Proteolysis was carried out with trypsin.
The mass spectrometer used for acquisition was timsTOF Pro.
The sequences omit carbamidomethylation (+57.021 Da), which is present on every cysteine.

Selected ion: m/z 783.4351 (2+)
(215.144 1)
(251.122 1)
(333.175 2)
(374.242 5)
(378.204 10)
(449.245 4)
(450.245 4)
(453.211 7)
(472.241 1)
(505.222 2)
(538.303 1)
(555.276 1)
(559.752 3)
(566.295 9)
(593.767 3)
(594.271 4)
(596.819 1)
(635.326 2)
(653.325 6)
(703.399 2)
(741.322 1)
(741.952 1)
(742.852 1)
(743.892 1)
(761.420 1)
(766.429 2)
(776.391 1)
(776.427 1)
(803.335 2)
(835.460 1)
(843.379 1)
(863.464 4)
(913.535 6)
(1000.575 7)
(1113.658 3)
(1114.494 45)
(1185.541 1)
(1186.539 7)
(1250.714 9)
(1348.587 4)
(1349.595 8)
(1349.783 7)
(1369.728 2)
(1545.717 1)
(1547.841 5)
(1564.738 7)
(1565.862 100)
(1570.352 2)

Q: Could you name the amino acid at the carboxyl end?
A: K (lysine).

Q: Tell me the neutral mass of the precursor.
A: 1564.856 Da, found by subtracting 1.00728 from the m/z and multiplying the difference by 2.

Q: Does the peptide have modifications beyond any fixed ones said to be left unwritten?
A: Negative.

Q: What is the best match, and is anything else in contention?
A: TDVHLSPITIDNLK
How sure: firm
Lower-ranked matches: none

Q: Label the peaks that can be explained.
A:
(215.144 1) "unassigned"
(251.122 1) "unassigned"
(333.175 2) "unassigned"
(374.242 5) "y3"
(378.204 10) "unassigned"
(449.245 4) "unassigned"
(450.245 4) "unassigned"
(453.211 7) "b4"
(472.241 1) "y4-NH3"
(505.222 2) "unassigned"
(538.303 1) "a5"
(555.276 1) "unassigned"
(559.752 3) "unassigned"
(566.295 9) "b5"
(593.767 3) "unassigned"
(594.271 4) "unassigned"
(596.819 1) "b11 2+"
(635.326 2) "b6-H2O"
(653.325 6) "b6"
(703.399 2) "y6"
(741.322 1) "unassigned"
(741.952 1) "unassigned"
(742.852 1) "unassigned"
(743.892 1) "unassigned"
(761.420 1) "unassigned"
(766.429 2) "unassigned"
(776.391 1) "unassigned"
(776.427 1) "unassigned"
(803.335 2) "unassigned"
(835.460 1) "unassigned"
(843.379 1) "unassigned"
(863.464 4) "b8"
(913.535 6) "y8"
(1000.575 7) "y9"
(1113.658 3) "y10"
(1114.494 45) "unassigned"
(1185.541 1) "unassigned"
(1186.539 7) "unassigned"
(1250.714 9) "y11"
(1348.587 4) "unassigned"
(1349.595 8) "unassigned"
(1349.783 7) "y12"
(1369.728 2) "unassigned"
(1545.717 1) "unassigned"
(1547.841 5) "unassigned"
(1564.738 7) "unassigned"
(1565.862 100) "parent"
(1570.352 2) "unassigned"